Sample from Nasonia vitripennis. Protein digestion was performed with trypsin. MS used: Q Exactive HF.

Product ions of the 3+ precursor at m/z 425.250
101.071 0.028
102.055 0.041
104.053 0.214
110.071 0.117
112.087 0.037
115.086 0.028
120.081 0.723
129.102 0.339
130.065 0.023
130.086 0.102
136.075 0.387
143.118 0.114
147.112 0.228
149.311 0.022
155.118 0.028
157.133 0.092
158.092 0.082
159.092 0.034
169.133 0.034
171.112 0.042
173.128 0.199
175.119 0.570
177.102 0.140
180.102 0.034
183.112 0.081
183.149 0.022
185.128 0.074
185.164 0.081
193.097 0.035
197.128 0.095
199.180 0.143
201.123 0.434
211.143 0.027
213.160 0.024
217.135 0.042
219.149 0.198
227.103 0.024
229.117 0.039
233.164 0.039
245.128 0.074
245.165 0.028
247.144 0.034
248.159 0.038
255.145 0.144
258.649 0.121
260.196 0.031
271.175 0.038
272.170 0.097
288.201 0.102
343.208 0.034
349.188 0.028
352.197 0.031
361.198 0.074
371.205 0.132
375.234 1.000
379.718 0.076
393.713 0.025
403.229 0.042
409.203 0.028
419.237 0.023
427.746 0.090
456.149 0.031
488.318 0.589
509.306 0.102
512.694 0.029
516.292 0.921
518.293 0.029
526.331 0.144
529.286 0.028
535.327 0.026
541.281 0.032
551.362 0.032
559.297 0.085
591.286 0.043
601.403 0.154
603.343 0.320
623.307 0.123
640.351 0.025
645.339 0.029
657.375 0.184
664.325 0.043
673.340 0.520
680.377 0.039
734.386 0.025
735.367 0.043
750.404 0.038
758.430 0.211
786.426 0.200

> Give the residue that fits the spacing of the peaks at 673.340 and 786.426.
The interval measures 113.086 and matches leucine or isoleucine (L/I), residue mass 113.084.

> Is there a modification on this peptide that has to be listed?
No, nothing to report.

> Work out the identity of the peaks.
375.234 (y3), 120.081 (immonium F), 488.318 (y4), 175.119 (y1), 673.340 (b6), 758.430 (a7), 786.426 (b7), 601.403 (y5), 177.102 (a2), 288.201 (y2), 559.297 (b5), 158.092 (y1-NH3), 361.198 (b3), 271.175 (y2-NH3), 112.087 (immonium R-NH3), 535.327 (y9^2+), 393.713 (b7^2+)

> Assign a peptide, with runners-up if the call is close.
GFRPTNLLSLR
Confidence: 0.99

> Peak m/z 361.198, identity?
m/z 361.198 = b3; the first 3 residues (GFR), charge 1+.

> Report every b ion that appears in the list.
b3, b5, b6 and b7.

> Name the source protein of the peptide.
Sugar phosphate phosphatase (100121092, A0A7M7G664), residues 407 to 417.

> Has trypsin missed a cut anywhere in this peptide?
Count: 0.